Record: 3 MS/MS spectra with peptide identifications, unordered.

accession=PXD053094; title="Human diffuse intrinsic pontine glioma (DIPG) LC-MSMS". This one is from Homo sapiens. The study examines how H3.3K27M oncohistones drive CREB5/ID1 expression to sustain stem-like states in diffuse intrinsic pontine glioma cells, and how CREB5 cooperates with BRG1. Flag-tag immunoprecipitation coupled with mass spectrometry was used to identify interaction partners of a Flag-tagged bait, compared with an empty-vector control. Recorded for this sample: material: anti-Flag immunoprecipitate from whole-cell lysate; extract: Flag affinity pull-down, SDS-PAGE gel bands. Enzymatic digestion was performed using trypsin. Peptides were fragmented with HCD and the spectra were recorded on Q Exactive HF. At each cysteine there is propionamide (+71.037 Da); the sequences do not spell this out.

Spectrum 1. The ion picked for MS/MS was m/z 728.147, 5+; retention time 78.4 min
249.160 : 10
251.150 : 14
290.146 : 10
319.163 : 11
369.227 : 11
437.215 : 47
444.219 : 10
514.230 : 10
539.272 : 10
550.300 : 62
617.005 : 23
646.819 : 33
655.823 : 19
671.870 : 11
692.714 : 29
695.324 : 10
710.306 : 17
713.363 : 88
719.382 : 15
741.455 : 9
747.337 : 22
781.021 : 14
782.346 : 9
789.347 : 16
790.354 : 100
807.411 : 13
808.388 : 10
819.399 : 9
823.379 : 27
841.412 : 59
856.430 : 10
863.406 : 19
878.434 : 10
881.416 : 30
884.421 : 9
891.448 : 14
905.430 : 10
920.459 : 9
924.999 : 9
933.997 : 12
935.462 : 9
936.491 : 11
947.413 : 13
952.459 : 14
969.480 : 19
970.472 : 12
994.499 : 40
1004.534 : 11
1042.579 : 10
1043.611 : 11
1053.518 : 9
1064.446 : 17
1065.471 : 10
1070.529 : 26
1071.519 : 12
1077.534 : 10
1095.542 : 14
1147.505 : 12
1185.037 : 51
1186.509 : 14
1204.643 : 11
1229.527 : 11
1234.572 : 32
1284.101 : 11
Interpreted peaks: 251.150 is int HL; 290.146 is y2; 437.215 is y3; 514.230 is b8 2+; 550.300 is y4; 713.363 is y5; 747.337 is b18 3+; 789.347 is b6; 790.354 is b19 3+; 823.379 is b20 3+; 952.459 is y7-NH3; 969.480 is y7; 1070.529 is y8; 1185.037 is b19 2+; 1234.572 is b20 2+; 1284.101 is b21 2+
Peptide call: LKECEDTHLGEEVDRNWNEVVTQQYLFDR (confidence 90%)
Mods: only the fixed ones | Elemental formula: C157H238N44O54S | Cleavages seen: 11 of 28 | Protein: Nardilysin (NRDC, O43847) | Location: 1024-1052

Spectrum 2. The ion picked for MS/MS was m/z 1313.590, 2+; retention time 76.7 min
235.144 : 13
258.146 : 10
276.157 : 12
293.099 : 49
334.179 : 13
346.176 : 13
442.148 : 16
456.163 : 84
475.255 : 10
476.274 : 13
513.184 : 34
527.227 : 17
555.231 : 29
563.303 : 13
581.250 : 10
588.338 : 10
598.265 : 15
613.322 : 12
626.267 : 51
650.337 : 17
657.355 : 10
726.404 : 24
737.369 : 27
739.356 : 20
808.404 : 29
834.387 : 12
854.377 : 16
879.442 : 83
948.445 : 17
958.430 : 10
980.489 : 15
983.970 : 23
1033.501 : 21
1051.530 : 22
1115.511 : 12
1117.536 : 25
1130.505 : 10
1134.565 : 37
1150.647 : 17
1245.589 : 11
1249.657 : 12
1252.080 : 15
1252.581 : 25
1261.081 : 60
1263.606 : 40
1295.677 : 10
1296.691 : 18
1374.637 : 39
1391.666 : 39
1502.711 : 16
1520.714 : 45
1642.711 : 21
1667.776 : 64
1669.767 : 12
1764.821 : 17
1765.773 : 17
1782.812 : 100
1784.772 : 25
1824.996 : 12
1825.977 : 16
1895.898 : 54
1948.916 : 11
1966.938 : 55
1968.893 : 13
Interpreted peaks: 258.146 is y2-H2O; 276.157 is y2; 476.274 is y4; 563.303 is y5; 650.337 is y6; 737.369 is y7; 808.404 is y8; 879.442 is y9
Peptide call: LCYVALDFEQEM(ox)AM(ox)AASSSSLEK (confidence 90%)
Mods: oxidation on M12 and oxidation on M14 | Elemental formula: C111H176N26O41S3 | Cleavages seen: 7 of 22 | Protein: POTE ankyrin domain family member I (POTEI, P0CG38) | Location: 916-938

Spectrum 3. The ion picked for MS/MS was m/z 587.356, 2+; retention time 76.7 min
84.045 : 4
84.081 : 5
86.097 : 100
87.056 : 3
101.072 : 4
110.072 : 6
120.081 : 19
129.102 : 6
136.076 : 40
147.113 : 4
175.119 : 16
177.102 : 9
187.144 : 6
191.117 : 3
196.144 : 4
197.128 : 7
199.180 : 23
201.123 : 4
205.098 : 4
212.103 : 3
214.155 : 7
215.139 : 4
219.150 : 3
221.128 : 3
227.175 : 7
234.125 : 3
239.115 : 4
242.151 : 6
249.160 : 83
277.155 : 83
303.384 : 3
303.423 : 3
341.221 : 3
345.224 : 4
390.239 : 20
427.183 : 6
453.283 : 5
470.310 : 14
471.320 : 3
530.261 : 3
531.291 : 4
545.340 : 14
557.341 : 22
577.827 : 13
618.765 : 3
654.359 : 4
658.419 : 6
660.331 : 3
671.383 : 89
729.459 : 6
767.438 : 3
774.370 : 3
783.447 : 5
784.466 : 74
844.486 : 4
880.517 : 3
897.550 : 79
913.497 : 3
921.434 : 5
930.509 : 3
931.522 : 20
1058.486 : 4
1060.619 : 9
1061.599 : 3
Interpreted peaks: 86.097 is immonium L/I; 87.056 is immonium N; 136.076 is immonium Y; 175.119 is y1; 197.128 is int PV; 199.180 is int LI-CO; 227.175 is int LI; 249.160 is a2; 277.155 is b2; 341.221 is int LIN; 390.239 is b3; 453.283 is y4-NH3; 470.310 is y4; 557.341 is y5; 654.359 is y6-NH3; 671.383 is y6; 767.438 is y7-NH3; 783.447 is b7-H2O; 784.466 is y7; 880.517 is y8-NH3; 897.550 is y8; 1060.619 is y9
Peptide call: LYLINSPVVR (confidence 98%)
Mods: none | Elemental formula: C55H92N14O14 | Cleavages seen: 7 of 9 | Protein: Isoleucine--tRNA ligase, cytoplasmic (IARS1, P41252) | Location: 625-634